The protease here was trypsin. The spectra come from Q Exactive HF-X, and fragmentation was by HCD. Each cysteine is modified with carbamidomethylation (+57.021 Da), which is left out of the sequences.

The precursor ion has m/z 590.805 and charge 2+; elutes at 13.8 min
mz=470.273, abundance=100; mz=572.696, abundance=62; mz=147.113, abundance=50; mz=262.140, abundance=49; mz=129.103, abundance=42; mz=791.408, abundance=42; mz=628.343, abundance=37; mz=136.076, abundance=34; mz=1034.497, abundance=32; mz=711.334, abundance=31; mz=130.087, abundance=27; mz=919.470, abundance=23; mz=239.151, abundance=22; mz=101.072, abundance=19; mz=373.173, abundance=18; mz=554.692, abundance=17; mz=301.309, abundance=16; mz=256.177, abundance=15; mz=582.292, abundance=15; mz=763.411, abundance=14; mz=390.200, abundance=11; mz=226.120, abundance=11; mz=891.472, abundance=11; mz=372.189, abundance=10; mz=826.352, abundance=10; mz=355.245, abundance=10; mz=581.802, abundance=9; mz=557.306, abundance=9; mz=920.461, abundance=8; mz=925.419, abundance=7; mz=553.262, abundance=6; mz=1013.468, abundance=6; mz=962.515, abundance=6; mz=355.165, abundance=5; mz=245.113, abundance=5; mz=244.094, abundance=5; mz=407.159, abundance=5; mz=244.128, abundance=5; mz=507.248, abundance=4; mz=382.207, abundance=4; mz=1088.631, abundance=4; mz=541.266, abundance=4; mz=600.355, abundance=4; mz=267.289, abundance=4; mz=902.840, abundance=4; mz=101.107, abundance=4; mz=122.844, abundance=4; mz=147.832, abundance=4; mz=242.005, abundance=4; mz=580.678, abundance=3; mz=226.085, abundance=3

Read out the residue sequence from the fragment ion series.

The precursor ion (m/z 590.805, charge 2+) has a neutral mass of 1179.595 Da.

y series, C-terminal end first, starting from the mass of water plus a proton (19.018):
y1 147.113: +128.095 = K
y2 262.140: +115.027 = D
y3 390.200: +128.060 = Q
y4 553.262: +163.062 = Y
y6 711.334: +158.072 = a gap that could be A + S, or G + T
y7 826.352: +115.018 = maybe D
y8 925.419: +99.067 = V
How far from the last y ion to MH+? 255.18 = a gap that could be R + V

Take a proton (1.007) as the start and read the b series from the N-terminus:
b2 256.177: +255.170 = a gap that could be R + V
b3 355.245: +99.068 = V
b4 470.273: +115.028 = maybe D
b5 557.306: +87.033 = S
b6 628.343: +71.037 = A
b7 791.408: +163.065 = Y
b8 919.470: +128.062 = Q
b9 1034.497: +115.027 = D
From the end of the b ladder to the whole peptide (MH+, less water): 128.10 = K

So far the sequence reads {255.170}V{115.028}SAYQDK, with masses in place of the unread parts.

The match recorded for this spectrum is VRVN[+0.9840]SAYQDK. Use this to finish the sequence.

255.170 = VR (calculated 255.170)
115.028 = N[+0.9840] (calculated 115.027)
Whole peptide: calculated 1179.588 Da, measured 1179.595.

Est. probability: 99%
Assignments: 470.273 b_4, 147.113 y_1, 262.140 y_2, 129.103 y_1-H2O, 791.408 b_7, 628.343 b_6, 136.076 imm. Y, 1034.497 b_9, 711.334 y_6, 130.087 y_1-NH3, 919.470 b_8, 239.151 b_2-NH3, 101.072 imm. Q, 373.173 y_3-NH3, 256.177 b_2, 582.292 precursor-NH3++, 763.411 a_7, 390.200 y_3, 891.472 a_8, 372.189 y_3-H2O, 826.352 y_7, 355.245 b_3, 581.802 precursor-H2O++, 557.306 b_5, 925.419 y_8, 553.262 y_4, 245.113 y_2-NH3, 244.094 QD internal, 407.159 YQD internal, 244.128 y_2-H2O, 541.266 y_9++, 101.107 imm. K